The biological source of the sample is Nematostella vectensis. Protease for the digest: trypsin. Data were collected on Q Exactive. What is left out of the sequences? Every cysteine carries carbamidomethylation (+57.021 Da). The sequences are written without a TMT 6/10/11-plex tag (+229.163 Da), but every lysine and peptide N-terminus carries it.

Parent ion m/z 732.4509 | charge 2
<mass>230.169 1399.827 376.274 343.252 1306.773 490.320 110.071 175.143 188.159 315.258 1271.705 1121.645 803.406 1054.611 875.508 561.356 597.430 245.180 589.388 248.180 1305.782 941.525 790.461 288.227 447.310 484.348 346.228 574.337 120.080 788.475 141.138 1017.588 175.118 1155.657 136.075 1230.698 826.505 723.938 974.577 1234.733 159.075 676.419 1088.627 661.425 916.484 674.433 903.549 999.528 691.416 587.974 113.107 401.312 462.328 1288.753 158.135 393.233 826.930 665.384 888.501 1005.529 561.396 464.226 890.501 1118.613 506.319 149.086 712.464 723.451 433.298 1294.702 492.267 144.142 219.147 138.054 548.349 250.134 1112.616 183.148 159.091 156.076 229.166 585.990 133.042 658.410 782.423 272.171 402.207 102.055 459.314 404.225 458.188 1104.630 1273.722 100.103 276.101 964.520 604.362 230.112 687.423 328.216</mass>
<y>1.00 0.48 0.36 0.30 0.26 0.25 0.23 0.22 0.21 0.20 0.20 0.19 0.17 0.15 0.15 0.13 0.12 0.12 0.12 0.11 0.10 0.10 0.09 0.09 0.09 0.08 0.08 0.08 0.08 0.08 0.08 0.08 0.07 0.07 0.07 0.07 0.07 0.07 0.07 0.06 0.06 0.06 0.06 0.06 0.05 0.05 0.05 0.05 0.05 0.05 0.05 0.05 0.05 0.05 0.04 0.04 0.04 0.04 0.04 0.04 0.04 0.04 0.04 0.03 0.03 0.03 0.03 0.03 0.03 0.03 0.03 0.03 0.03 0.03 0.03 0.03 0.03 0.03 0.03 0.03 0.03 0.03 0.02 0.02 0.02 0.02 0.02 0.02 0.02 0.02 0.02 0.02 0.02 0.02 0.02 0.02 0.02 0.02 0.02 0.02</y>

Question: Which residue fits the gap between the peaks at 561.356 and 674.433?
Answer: Observed difference: 113.077. Matching residue: leucine or isoleucine (L/I). Residue mass: 113.084.

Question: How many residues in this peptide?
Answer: A total of 9 residues.

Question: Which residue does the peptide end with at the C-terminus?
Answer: K, that is, lysine.

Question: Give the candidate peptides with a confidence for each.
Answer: IFVSNLNAK, 99%

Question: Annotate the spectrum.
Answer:
120.080 → F immonium
230.169 → intact tag
315.258 → a1
343.252 → b1
376.274 → y1
447.310 → y2
462.328 → a2
490.320 → b2
561.356 → y3
561.396 → a3
589.388 → b3
658.410 → b4-H2O
674.433 → y4
676.419 → b4
723.451 → precursor-H2O++
723.938 → precursor-NH3++
788.475 → y5
790.461 → b5
875.508 → y6
903.549 → b6
974.577 → y7
1017.588 → b7
1088.627 → b8
1121.645 → y8

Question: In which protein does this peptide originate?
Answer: Bystin (bysl, A7S7F2), residues 228 to 236.